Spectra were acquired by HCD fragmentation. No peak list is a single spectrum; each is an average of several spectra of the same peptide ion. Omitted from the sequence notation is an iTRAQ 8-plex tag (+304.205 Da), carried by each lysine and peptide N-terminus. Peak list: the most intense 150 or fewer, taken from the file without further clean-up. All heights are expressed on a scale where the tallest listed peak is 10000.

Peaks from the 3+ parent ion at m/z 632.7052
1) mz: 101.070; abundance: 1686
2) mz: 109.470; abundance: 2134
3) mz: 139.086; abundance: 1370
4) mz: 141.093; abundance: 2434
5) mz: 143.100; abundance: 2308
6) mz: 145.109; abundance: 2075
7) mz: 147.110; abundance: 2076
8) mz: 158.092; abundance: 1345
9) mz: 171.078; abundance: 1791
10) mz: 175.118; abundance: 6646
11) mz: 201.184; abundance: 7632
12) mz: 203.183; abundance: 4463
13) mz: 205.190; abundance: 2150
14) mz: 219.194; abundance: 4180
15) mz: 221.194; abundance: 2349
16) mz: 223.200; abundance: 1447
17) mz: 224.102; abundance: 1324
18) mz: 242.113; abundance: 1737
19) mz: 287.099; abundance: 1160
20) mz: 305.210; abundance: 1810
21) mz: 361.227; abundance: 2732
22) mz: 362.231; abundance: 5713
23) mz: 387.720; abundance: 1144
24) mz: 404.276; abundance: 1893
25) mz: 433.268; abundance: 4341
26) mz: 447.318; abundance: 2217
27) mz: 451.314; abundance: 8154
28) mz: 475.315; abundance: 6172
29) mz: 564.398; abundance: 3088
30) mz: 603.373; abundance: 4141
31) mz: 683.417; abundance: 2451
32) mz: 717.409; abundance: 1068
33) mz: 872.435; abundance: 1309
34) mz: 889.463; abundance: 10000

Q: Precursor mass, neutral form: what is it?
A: Subtract 1.00728 from the m/z and multiply the result by 3: 1895.094 Da.

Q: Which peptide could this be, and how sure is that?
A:
- GLQNGDIATSAIK [99%]

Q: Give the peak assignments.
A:
immonium Q: 101.070
internal NGD: 287.099
intact tag: 305.210
b1: 362.231
a2: 447.318
y1: 451.314
b2: 475.315
y2: 564.398
b3: 603.373
b4: 717.409
b6-NH3: 872.435
b6: 889.463

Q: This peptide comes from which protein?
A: Ferredoxin-dependent glutamate synthase 1, chloroplastic/mitochondrial (GLU1, Q9ZNZ7), residues 1031 to 1043.

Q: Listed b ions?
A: b1, b2, b3, b4 and b6.

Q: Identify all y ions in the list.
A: y1 and y2.

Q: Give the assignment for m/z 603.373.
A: The ion b3 gives the peak at m/z 603.373; it corresponds to the first 3 residues (GLQ), charge 1+.